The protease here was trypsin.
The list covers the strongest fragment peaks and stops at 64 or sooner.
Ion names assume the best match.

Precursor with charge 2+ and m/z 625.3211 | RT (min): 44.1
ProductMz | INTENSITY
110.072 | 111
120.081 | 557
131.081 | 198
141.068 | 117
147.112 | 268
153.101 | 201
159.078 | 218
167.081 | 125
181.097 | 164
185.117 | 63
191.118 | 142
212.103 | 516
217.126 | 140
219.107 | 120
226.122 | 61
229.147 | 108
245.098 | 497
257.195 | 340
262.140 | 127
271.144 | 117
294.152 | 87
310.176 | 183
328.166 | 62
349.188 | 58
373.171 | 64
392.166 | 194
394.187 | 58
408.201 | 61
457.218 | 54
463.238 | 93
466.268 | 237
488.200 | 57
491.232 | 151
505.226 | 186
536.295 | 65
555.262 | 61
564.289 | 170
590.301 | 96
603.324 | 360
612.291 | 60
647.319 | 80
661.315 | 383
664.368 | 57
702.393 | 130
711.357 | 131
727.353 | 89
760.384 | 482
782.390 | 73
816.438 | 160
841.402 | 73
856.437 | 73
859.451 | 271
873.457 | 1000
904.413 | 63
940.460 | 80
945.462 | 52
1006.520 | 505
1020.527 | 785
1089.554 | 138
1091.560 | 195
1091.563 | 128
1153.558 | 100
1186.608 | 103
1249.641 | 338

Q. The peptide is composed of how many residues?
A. Residues: 12.

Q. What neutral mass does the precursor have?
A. Mass (neutral) 1248.628 Da, computed as (m/z − 1.00728) × 2.

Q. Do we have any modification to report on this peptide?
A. Modifications to report: none.

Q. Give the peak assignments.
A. y1 147.112, y2 310.176, y4 466.268, y5 603.324, y6 702.393, y7 816.438, y8 873.457, y9 1020.527, y10 1091.563, b2 159.078, b7 647.319, b9 841.402, b10 940.460, y8-NH3 856.437, b2-H2O 141.068, b3-H2O 212.103, a2 131.081, precursor 1249.641, internal GNVH 408.201, internal HGVY 457.218, immonium H 110.072, immonium F 120.081

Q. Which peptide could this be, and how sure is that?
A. ASAFGNVHGVYK
How sure: 0.99

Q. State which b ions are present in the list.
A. b2, b7, b9 and b10.

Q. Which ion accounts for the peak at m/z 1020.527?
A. The peak at m/z 1020.527 comes from y9, that is, the last 9 residues (FGNVHGVYK), charge 1+.

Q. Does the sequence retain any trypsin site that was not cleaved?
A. Zero missed sites.